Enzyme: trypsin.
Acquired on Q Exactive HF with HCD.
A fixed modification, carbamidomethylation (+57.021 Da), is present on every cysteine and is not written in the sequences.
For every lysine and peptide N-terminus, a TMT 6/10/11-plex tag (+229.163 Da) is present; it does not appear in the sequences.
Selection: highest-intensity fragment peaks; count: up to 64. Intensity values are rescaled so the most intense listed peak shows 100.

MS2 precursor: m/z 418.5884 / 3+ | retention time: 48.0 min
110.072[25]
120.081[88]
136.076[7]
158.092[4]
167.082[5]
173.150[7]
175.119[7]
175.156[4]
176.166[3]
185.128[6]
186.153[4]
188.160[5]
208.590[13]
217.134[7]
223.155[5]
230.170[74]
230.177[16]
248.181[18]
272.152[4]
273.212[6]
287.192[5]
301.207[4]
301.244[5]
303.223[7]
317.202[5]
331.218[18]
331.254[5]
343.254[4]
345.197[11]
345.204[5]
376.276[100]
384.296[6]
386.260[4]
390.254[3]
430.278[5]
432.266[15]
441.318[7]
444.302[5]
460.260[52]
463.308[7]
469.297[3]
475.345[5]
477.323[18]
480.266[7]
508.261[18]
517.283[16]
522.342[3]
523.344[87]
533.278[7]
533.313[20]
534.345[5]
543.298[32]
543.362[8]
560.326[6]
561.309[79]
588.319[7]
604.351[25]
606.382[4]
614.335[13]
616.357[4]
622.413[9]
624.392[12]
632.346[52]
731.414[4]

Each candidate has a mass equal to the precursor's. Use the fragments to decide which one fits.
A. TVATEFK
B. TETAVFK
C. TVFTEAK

B, i.e. TETAVFK. Number of matched b and y ions: 5 for A, 8 for B and 3 for C.

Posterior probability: 0.99
Marked peaks: {"376.276": "y1", "523.344": "y2", "622.413": "y3", "331.218": "b1", "460.260": "b2", "561.309": "b3", "632.346": "b4", "731.414": "b5", "543.298": "b3-H2O", "614.335": "b4-H2O", "303.223": "a1", "432.266": "a2", "533.313": "a3", "604.351": "a4", "120.081": "imm F", "230.170": "cleaved tag"}